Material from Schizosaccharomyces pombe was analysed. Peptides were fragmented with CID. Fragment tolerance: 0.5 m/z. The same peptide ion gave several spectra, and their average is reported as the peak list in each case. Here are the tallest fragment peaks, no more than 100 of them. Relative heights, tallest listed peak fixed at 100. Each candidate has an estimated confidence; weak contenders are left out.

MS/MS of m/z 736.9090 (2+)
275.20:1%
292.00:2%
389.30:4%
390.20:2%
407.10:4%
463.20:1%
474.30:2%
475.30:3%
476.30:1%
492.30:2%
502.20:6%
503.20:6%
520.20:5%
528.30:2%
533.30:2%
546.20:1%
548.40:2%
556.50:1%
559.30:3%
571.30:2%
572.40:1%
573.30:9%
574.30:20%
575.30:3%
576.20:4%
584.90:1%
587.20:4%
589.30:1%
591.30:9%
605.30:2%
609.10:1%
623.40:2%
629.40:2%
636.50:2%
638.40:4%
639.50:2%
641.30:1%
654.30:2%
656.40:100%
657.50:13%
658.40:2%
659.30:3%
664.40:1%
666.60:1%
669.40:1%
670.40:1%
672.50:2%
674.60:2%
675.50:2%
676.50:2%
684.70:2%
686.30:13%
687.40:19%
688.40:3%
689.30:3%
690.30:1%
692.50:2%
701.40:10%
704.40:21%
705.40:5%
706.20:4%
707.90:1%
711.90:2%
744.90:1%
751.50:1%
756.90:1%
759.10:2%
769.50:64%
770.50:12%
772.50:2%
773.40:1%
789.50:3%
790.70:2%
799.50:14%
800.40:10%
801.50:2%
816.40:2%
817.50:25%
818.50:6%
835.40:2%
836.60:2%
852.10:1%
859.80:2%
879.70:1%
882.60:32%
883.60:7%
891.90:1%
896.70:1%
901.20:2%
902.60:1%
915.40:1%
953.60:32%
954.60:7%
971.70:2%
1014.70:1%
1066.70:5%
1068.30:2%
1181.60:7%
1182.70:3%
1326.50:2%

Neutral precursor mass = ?
1471.803 Da, which is the difference m/z − 1.00728 multiplied by 2.

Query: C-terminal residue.
Lysine, i.e. K.

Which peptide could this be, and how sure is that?
QYDIAIIPGGGLGAK [0.99]

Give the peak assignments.
- 559.30: y7
- 656.40: y8
- 769.50: y9
- 882.60: y10
- 953.60: y11
- 1066.70: y12
- 407.10: b3
- 520.20: b4
- 591.30: b5
- 704.40: b6
- 817.50: b7
- 638.40: y8-H2O
- 389.30: b3-H2O
- 503.20: b4-NH3
- 573.30: b5-H2O
- 574.30: b5-NH3
- 686.30: b6-H2O
- 687.40: b6-NH3
- 799.50: b7-H2O
- 1181.60: b12-NH3
- 492.30: a4
- 789.50: a7
- 575.30: b5-NH3 13C
- 639.50: y8-H2O 13C
- 657.50: y8 13C
- 688.40: b6-NH3 13C
- 705.40: b6 13C
- 770.50: y9 13C
- 818.50: b7 13C
- 883.60: y10 13C
- 1182.70: b12-NH3 13C

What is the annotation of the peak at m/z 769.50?
Peak m/z 769.50 -> y9: the last 9 residues (IPGGGLGAK), charge 1+.

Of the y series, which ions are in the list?
y7, y8, y9, y10, y11 and y12.

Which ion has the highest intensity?
mz=656.40; ion=y8; description=the last 8 residues (PGGGLGAK), charge 1+

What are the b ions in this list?
b3, b4, b5, b6 and b7.